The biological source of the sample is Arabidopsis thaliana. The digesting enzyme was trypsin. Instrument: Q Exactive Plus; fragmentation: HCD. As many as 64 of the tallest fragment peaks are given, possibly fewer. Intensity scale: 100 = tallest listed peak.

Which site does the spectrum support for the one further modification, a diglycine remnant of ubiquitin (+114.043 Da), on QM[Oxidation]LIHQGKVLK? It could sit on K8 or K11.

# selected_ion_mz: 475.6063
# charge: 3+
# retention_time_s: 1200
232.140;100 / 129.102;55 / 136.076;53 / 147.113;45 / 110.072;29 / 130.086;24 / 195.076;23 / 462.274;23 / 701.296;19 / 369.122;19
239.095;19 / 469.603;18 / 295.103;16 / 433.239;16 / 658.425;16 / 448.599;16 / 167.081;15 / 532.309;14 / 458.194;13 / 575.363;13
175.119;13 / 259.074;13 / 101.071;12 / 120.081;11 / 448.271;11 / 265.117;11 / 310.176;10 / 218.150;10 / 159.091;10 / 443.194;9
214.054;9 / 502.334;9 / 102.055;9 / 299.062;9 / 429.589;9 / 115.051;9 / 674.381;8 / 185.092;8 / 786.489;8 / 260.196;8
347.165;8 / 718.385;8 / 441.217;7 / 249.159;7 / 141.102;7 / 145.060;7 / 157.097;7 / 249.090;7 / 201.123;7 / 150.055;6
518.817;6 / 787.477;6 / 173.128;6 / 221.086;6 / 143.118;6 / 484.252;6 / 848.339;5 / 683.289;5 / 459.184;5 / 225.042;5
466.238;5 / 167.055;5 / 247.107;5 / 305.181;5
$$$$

Agreement with y1 at 147.113 and y2 at 260.196 is found for K8 but not for K11. The position is K8, as in QM[Oxidation]LIHQGK[GG]VLK.

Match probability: 0.99
Peak annotations:
101.071,a1
110.072,immonium H
129.102,y1-18
130.086,y1-17
147.113,y1
259.074,b2-17
260.196,y2
462.274,y7^2
469.603,prec-18^3
484.252,b4-18
518.817,y8^2
575.363,y9^2
658.425,y5
786.489,y6